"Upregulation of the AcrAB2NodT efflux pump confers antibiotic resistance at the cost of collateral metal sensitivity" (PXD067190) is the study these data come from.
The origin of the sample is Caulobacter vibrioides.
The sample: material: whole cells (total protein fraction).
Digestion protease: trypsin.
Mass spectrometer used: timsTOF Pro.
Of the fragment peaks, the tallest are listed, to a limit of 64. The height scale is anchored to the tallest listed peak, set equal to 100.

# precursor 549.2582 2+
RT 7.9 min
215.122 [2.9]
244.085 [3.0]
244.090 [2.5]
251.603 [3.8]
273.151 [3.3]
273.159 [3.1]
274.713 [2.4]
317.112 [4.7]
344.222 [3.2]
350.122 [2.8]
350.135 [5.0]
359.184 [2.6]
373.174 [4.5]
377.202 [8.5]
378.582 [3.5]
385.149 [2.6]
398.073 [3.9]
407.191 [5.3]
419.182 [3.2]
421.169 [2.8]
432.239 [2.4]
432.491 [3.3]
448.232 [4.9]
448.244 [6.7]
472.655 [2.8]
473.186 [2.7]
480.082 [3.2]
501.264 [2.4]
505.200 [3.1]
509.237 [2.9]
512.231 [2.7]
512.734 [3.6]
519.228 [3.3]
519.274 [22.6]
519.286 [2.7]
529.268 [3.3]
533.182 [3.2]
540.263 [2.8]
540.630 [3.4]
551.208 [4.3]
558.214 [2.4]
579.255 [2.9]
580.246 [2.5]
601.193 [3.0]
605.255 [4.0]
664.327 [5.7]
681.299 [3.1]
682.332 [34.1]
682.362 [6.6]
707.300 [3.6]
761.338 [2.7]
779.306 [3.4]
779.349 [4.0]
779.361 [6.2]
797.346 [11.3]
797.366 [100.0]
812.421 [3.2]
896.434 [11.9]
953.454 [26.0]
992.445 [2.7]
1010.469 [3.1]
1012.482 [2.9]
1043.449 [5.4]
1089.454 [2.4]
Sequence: SGGVDYAATEK (prob. 99%)
Modifications: none
Molecular formula: C46H72N12O19
Calculated monoisotopic mass: 1096.5037 Da
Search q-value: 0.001
Taxon: Caulobacter vibrioides
Neutral mass: 1096.502 Da
Peptide ends: one end was not made by the enzyme
Peak annotations: int. DYA at 350.14, y3+ at 377.20, int. YAAT at 407.19, int. DYAA at 421.17, y4+ at 448.24, y5-H2O+ at 501.26, y5+ at 519.27, y6-H2O+ at 664.33, y6+ at 682.33, y7-H2O+ at 779.36, y7+ at 797.37, y8+ at 896.43, y9+ at 953.45, y10+ at 1010.47